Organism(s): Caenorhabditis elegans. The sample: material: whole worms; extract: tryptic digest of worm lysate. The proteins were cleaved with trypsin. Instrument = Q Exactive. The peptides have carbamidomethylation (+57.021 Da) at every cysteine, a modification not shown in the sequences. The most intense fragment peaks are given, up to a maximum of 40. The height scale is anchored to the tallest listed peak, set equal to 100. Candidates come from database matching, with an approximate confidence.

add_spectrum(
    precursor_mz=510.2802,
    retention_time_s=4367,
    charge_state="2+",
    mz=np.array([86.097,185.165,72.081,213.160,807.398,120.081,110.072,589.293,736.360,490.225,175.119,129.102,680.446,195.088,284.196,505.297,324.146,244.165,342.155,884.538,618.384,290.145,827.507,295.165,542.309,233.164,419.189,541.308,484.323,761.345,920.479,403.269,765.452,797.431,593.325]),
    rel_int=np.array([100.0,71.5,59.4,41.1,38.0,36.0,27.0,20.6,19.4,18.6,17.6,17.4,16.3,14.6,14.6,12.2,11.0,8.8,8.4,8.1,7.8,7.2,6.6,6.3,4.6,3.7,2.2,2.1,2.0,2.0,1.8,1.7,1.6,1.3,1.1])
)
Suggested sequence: VLAFVAEDR (99%)
Modifications: none
Monoisotopic mass: 1018.5447 Da
Mass error: +1.1 ppm
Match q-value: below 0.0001
Protein match: Tubulin polymerization-promoting protein homolog (tppp-1, P91127)
Position in protein: 79-87
Species: Caenorhabditis elegans
Observed mass: 1018.546 Da
Order taken from the database: none
Identified fragments: 72.08 (immonium V), 86.10 (immonium L/I), 120.08 (immonium F), 175.12 (y1), 185.17 (a2), 213.16 (b2), 284.20 (b3), 290.15 (y2), 419.19 (y3), 490.23 (y4), 589.29 (y5), 736.36 (y6), 807.40 (y7), 920.48 (y8)